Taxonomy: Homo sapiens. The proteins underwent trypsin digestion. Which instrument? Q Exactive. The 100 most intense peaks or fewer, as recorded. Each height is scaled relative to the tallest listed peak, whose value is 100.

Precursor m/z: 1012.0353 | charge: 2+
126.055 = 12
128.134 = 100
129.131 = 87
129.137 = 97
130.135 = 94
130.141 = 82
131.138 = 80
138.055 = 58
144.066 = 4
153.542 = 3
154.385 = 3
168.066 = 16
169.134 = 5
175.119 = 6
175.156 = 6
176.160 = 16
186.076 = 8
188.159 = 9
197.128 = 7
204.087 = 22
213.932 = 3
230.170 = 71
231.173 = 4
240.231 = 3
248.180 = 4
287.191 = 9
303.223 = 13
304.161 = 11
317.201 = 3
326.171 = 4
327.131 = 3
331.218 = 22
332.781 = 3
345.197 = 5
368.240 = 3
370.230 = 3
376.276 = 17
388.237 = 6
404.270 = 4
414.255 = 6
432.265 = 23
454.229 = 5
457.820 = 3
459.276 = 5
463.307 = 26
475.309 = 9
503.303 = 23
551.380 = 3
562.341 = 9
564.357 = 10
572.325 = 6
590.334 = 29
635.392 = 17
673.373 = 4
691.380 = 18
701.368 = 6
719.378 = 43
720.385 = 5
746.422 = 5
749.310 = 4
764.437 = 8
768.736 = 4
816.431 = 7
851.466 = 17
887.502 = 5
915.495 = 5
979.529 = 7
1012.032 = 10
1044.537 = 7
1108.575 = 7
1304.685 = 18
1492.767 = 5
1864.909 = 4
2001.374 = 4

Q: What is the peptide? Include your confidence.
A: {"[+229.1629]-TTASEPVEQSEATSK[+229.1629]": 0.99}

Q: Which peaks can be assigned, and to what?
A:
128.134,reporter ion
129.137,reporter ion
130.135,reporter ion
129.131,reporter ion
130.141,reporter ion
131.138,reporter ion
230.170,whole tag
719.378,b5
590.334,b4
463.307,y2
432.265,b2
503.303,b3
331.218,b1
691.380,a5
1304.685,y10
635.392,y4
376.276,y1
851.466,y6
303.223,a1
1012.032,prec^2
564.357,y3
475.309,a3
562.341,a4
764.437,y5
1108.575,y8
979.529,y7
816.431,b6
1044.537,b8
197.128,int. PV
572.325,b4-H2O
414.255,b2-H2O
701.368,b5-H2O
915.495,b7
454.229,int. PVEQ
169.134,int. PV-CO
887.502,a7
746.422,y5-H2O
720.385,b5 13C
326.171,int. EPV
404.270,a2
231.173,whole tag 13C

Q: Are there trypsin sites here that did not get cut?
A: There are none.

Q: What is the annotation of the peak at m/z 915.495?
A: It is b7 at m/z 915.495: the first 7 residues (TTASEPV), charge 1+.